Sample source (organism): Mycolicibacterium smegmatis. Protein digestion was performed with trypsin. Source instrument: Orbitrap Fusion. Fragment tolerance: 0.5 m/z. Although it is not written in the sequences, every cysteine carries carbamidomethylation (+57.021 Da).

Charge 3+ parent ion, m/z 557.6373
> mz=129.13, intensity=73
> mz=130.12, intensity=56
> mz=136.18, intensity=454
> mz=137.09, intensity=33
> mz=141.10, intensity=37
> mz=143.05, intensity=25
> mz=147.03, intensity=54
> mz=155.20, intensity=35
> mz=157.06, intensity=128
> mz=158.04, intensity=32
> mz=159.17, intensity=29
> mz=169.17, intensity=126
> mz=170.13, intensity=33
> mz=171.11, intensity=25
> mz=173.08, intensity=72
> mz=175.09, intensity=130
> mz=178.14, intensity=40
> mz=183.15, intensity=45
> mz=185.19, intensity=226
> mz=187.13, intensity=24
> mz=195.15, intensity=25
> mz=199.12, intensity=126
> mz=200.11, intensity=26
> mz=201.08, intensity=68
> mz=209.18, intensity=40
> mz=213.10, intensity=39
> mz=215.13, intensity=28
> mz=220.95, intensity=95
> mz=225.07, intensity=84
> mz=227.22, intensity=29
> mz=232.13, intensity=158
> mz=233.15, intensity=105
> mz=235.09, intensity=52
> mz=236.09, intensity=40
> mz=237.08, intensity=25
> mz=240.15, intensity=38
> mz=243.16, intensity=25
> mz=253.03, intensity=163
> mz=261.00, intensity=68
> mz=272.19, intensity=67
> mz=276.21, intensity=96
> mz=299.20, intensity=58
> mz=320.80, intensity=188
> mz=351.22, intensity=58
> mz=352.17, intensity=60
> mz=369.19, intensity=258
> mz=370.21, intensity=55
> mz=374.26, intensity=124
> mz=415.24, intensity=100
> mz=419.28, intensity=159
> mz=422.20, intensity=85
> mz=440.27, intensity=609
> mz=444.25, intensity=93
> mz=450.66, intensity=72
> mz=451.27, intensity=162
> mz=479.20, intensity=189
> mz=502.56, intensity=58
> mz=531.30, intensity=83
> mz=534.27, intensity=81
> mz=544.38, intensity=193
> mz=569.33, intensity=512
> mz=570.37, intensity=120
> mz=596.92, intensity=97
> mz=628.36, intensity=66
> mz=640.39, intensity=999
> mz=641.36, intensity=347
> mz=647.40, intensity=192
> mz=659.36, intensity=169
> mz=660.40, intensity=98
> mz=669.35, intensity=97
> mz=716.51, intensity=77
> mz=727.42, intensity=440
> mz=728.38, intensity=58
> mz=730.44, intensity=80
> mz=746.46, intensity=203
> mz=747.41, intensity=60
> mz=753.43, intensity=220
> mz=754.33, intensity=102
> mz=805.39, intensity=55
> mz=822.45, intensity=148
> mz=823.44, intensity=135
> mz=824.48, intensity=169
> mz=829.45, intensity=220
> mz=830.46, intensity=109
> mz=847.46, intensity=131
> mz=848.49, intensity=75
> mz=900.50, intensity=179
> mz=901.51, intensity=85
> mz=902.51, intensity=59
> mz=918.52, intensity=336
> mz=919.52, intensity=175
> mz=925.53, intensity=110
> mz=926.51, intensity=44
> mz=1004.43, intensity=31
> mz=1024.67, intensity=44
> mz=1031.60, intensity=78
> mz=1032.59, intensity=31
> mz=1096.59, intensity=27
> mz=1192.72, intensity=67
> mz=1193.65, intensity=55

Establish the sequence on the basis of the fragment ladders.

Precursor record: m/z 557.6373 | charge 3+ | neutral mass 1669.890 Da.

y ladder (C-terminus first), start = water + proton (19.018):
y1 175.09: +156.07 = R
y2 232.13: +57.04 = G
y3 369.19: +137.06 = H
y4 440.27: +71.08 = A
y5 569.33: +129.06 = E
y6 640.39: +71.06 = A
y7 753.43: +113.04 = L/I
y8 824.48: +71.05 = A
y9 925.53: +101.05 = T
y10 1024.67: +99.14 = V
y12 1192.72: +168.05 = tentatively A + P, order unknown
What is left from the last y ion to MH+: 478.18 = a gap, left open

b series read N-terminus first; origin at a proton (1.007):
b2 227.22: +226.21 = tentatively E + P, or L/I + L/I, order unknown
b4 479.20: +251.98 = tentatively D + H, order unknown
b6 647.40: +168.20 = tentatively A + P, order unknown
b7 746.46: +99.06 = V
b8 847.46: +101.00 = T
b9 918.52: +71.06 = A
b10 1031.60: +113.08 = L/I

Reading, N- to C-terminus: <226.21><251.98><168.20>VTALAEAHGR (unresolved stretches are given as masses). L stands for leucine or isoleucine, which have the same mass.

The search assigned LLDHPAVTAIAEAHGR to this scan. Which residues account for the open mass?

226.21: LL, 226.168 by calculation
251.98: DH, 252.086 by calculation
168.20: PA, 168.090 by calculation
Calculated mass 1669.890 Da; observed 1669.890 Da.

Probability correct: 99%
Ions assigned:
y1	175.09
y2	232.13
y3	369.19
y3^2	185.19
y4	440.27
y4^2	220.95
y5	569.33
y6	640.39
y6^2	320.80
y7	753.43
y8	824.48
y9	925.53
y10	1024.67
y12	1192.72
y12^2	596.92
y13^3	444.25
b2	227.22
b4	479.20
b4^2	240.15
b6	647.40
b7	746.46
b8	847.46
b9	918.52
b10	1031.60
y1-18	157.06
y2-17	215.13
y3-18	351.22
y3-17	352.17
y4-18	422.20
b2-18	209.18
b8-18	829.45
b8-18^2	415.24
b9-18	900.50
a2	199.12
y3 iso1	370.21
y5 iso1	570.37
y6 iso1	641.36
b7 iso1	747.41
y7 iso1	754.33
b8-18 iso1	830.46
b8 iso1	848.49
b9-18 iso1	901.51
b9 iso1	919.52
y9 iso1	926.51
b10 iso1	1032.59
y12 iso1	1193.65